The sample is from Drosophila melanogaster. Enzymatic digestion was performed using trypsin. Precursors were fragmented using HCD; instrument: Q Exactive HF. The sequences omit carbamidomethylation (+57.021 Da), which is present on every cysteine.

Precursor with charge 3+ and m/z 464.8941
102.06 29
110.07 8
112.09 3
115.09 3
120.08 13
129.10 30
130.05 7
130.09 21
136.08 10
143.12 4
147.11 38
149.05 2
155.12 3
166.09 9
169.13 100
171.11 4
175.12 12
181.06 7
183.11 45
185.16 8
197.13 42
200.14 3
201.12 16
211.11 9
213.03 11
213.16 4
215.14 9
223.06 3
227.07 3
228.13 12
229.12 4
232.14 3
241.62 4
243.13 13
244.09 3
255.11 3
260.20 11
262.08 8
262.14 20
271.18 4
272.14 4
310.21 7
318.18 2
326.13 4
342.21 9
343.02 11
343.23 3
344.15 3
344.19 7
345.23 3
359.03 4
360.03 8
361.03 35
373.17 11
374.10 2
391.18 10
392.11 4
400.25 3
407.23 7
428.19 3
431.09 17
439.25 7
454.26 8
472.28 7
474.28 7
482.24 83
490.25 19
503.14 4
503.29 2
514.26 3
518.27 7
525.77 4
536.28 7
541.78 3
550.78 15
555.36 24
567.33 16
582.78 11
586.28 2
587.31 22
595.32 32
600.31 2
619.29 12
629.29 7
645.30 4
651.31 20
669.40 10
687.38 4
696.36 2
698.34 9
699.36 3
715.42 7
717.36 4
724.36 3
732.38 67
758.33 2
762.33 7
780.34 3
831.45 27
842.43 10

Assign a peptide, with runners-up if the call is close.
#1 EVDRLEDEM[Oxidation]IK | 99%

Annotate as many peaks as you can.
482.24 = b(4)-H2O, 147.11 = y(1), 595.32 = b(5)-H2O, 129.10 = y(1)-H2O, 102.06 = a(1), 587.31 = y(5)-CH4SO, 130.09 = y(1)-NH3, 651.31 = y(5), 201.12 = a(2), 550.78 = y(9)-CH4SO++, 260.20 = y(2), 582.78 = y(9)++, 211.11 = b(2)-H2O, 536.28 = y(4), 472.28 = y(4)-CH4SO, 518.27 = y(4)-H2O, 762.33 = y(6)-H2O, 407.23 = y(3), 229.12 = b(2), 392.11 = internal DEM[Oxidation], 241.62 = b(4)-H2O++, 326.13 = b(3)-H2O, 780.34 = y(6), 514.26 = internal DRLE, 724.36 = b(6)-H2O, 112.09 = imm(R-NH3), 344.15 = b(3), 374.10 = internal DEM[Oxidation]-H2O

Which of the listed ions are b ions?
b2 and b3.

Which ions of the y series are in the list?
y1, y2, y3, y4, y5, y6 and y9.

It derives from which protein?
IP16008p (CG4898-RF, Q058U3), residues 252 to 262; it is shared, with other genes numbering 1.